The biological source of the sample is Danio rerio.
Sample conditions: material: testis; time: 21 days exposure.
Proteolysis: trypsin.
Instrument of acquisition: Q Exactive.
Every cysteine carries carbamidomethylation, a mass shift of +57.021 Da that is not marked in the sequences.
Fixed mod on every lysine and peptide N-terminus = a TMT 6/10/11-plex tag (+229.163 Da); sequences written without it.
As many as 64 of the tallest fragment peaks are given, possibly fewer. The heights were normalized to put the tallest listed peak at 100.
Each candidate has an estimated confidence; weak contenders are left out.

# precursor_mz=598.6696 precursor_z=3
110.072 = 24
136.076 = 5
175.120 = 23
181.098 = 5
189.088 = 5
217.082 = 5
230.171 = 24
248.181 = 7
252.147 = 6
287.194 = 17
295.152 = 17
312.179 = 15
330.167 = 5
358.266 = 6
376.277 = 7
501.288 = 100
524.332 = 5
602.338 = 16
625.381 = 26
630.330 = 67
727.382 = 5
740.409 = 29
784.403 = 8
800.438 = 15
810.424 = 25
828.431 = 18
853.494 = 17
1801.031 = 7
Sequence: GVDEPTIIDTLVHR [99%]
Modified residues: only the fixed ones
Protein's organism: Danio rerio
Precursor neutral mass: 1792.987 Da
Fragment matches:
immonium H: 110.07
y1: 175.12
int. DT-CO: 189.09
int. DT: 217.08
whole tag: 230.17
b1: 287.19
y2-NH3: 295.15
y2: 312.18
int. IDT: 330.17
a2: 358.27
b3: 501.29
y4: 524.33
a4: 602.34
y5: 625.38
b4: 630.33
b5: 727.38
y6: 740.41
a6: 800.44
b6-H2O: 810.42
b6: 828.43
y7: 853.49